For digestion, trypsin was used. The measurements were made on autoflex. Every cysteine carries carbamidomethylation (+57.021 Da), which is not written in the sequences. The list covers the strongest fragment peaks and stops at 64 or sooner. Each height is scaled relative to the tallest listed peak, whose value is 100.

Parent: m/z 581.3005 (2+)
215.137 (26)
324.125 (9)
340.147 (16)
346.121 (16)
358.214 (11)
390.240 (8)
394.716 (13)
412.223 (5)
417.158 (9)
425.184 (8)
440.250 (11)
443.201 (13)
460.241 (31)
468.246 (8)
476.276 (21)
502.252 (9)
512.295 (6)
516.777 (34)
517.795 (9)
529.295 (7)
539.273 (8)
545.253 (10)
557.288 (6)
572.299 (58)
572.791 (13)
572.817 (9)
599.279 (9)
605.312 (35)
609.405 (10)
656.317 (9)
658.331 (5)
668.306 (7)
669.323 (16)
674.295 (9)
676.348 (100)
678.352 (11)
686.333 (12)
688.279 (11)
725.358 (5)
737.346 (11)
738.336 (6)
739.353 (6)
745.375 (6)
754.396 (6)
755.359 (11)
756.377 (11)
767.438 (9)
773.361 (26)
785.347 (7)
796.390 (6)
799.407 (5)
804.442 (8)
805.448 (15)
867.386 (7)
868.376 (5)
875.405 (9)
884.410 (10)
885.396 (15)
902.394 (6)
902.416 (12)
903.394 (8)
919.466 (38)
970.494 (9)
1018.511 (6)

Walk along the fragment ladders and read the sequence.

The precursor ion (m/z 581.3005, charge 2+) has a neutral mass of 1160.586 Da.

Reading the y ions from the C-terminus, with water plus a proton (19.018) as the start:
y(n) 476.276: +457.258 = a gap that this step does not resolve
y(n) 605.312: +129.036 = E
y(n) 676.348: +71.036 = A
y(n) 804.442: +128.094 = K
y(n) 919.466: +115.024 = D
Delta mass, final y ion to intact peptide (MH+): 242.13 = a mass that would fit E + L/I, or K + N

Take a proton (1.007) as the start and read the b series from the N-terminus:
b(n) 557.288: +556.281 = a gap that this step does not resolve
b(n) 686.333: +129.045 = E
b(n) 773.361: +87.028 = S
b(n) 902.416: +129.055 = E
What remains between the final b ion and the whole peptide (MH+, less water)? 241.17 = a mass that would fit K + L/I

From these steps alone: {242.13}DKAESE{241.17}.

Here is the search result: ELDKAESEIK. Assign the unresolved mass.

The gap of 242.13 is EL, calculated 242.127.
The gap of 241.17 is IK, calculated 241.179.
Its calculated mass is 1160.592 Da, and the precursor gives 1160.586.

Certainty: 99%
Marked peaks: 215.137 -> a2, 340.147 -> b3-18, 346.121 -> internal ESE, 417.158 -> internal AESE, 443.201 -> b8-17^2+, 460.241 -> y8^2+, 468.246 -> b4-18, 476.276 -> y4, 516.777 -> y9^2+, 529.295 -> a5, 539.273 -> b5-18, 557.288 -> b5, 572.299 -> precursor-18^2+, 572.791 -> precursor-17^2+, 605.312 -> y5, 658.331 -> y6-18, 676.348 -> y6, 686.333 -> b6, 745.375 -> a7, 755.359 -> b7-18, 773.361 -> b7, 804.442 -> y7, 884.410 -> b8-18, 885.396 -> b8-17, 902.416 -> b8, 919.466 -> y8